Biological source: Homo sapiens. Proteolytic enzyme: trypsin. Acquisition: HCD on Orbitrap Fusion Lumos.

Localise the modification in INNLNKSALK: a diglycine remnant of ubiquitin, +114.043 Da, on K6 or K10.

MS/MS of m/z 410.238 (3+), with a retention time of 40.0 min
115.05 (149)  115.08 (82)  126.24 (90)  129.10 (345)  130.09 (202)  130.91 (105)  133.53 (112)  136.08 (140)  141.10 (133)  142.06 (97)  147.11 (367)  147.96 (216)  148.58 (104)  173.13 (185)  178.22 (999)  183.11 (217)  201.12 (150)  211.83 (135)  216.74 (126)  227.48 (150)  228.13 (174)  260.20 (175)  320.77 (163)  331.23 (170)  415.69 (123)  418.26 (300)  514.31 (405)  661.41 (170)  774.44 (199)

It sits on K6: INNLNK[GG]SALK. Supporting ion data: y1 at 147.11, y2 at 260.20 and y4 at 418.26. Fit: K6, not K10.

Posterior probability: 99%
Matched peaks: y1 at 147.11 | y1-H2O at 129.10 | y4 at 418.26 | y1-NH3 at 130.09 | y6 at 774.44 | y2 at 260.20 | b2 at 228.13 | y3 at 331.23 | y4-NH3++ at 201.12